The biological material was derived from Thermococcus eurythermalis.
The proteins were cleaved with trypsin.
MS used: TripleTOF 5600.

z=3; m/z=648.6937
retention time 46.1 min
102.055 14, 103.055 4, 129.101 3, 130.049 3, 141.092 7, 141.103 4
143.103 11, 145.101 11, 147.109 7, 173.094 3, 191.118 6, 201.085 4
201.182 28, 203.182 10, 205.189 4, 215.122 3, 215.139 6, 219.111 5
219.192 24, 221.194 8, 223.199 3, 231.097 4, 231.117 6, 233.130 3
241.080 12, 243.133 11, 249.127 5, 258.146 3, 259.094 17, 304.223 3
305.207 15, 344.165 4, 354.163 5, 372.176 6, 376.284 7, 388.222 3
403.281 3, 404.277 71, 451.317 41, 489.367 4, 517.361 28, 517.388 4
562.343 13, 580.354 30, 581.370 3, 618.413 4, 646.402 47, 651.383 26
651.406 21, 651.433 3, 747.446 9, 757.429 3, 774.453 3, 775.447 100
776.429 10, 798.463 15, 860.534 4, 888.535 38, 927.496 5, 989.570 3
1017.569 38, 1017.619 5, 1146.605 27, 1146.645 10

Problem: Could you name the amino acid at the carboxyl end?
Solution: Lysine [K].

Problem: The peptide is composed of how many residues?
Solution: Residues: 11.

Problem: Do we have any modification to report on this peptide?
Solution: Yes, namely an iTRAQ 8-plex tag on the N-terminus and an iTRAQ 8-plex tag on K11.

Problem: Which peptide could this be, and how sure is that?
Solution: [iTRAQ8plex]-VLEELEEFAEK[iTRAQ8plex]
Assignment confidence: 99%
Alternative assignments: none in contention

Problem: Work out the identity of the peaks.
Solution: [(102.06, "Imm-E"), (201.09, "int AE"), (215.14, "int LE-CO"), (219.11, "int FA"), (243.13, "int LE"), (354.16, "int LEE-H2O"), (372.18, "int LEE"), (376.28, "a1"), (404.28, "b1"), (451.32, "y1"), (489.37, "a2"), (517.36, "b2"), (562.34, "y2-H2O"), (580.35, "y2"), (618.41, "a3"), (646.40, "b3"), (651.41, "y3"), (747.45, "a4"), (757.43, "b4-H2O"), (775.45, "b4"), (798.46, "y4"), (860.53, "a5"), (888.54, "b5"), (927.50, "y5"), (989.57, "a6"), (1017.57, "b6"), (1146.61, "b7")]

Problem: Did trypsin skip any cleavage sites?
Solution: Count: 0.

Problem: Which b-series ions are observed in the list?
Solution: b1, b2, b3, b4, b5, b6 and b7.